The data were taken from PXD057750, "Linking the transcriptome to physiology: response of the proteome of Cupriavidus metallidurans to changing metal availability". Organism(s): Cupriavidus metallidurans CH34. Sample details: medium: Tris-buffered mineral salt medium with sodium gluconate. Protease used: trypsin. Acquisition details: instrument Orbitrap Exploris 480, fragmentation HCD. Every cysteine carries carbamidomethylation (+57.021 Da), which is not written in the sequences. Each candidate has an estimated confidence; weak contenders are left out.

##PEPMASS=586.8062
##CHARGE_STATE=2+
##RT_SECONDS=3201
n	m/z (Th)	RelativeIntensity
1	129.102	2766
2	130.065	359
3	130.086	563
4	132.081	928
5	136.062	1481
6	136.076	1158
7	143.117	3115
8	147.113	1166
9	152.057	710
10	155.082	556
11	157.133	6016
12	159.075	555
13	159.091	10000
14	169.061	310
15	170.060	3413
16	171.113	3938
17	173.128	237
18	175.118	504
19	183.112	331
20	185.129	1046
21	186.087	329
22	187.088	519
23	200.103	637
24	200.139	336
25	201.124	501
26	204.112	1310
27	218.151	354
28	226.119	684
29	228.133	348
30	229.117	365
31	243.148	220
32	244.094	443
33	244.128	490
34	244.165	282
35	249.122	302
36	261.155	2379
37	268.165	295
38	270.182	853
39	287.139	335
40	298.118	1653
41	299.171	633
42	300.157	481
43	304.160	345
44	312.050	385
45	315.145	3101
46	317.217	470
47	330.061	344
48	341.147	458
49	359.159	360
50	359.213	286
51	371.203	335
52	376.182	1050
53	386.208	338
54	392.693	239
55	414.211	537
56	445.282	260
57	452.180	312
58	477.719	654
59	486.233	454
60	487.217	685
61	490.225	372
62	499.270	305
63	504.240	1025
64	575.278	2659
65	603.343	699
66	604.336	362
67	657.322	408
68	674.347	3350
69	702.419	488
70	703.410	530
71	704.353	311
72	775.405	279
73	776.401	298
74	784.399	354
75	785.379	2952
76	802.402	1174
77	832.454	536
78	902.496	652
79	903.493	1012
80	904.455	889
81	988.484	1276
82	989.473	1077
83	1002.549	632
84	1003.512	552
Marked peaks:
| m/z | ion |
|---|---|
| 147.11 | y1+ +K |
| 261.16 | y2+ +N |
| 376.18 | y3+ +D |
| 504.24 | y4+ +Q |
| 575.28 | y5+ +A |
| 674.35 | y6+ +V |
| 802.40 | y7+ +Q |
| 988.48 | y8+ +W |
| 185.13 | b2+ +AI |
| 371.20 | b3+ +W |
| 499.27 | b4+ +Q |
| 129.10 | y1-H2O+ |
| 130.09 | y1-NH3+ |
| 244.13 | y2-NH3+ |
| 359.16 | y3-NH3+ |
| 486.23 | y4-H2O+ |
| 487.22 | y4-NH3+ |
| 657.32 | y6-NH3+ |
| 784.40 | y7-H2O+ |
| 785.38 | y7-NH3+ |
| 157.13 | a2+ |
| 143.12 | VA-CO internal |
| 171.11 | VA internal |
| 200.10 | AQ internal |
| 200.14 | QV-CO internal |
| 228.13 | QV internal |
| 244.09 | QD internal |
| 299.17 | QVA internal |
| 315.15 | WQ internal |
| 414.21 | WQV internal |
| 159.09 | immonium W |
Assignment: AIWQVAQDNK
Assignment confidence: 0.99
Could also be: none
PTMs: none | Theoretical neutral mass: 1171.5986 Da | Precursor mass error: -0.6 ppm | Explained intensity: 63% | Cleavages seen: 8 of 9 | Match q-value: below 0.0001 | Protein: Glutamate dehydrogenase (gdhA, Q1LRE2) | Residues: 400-409 | Observed mass: 1171.598 Da | Residues the ladder does not order: A1-I2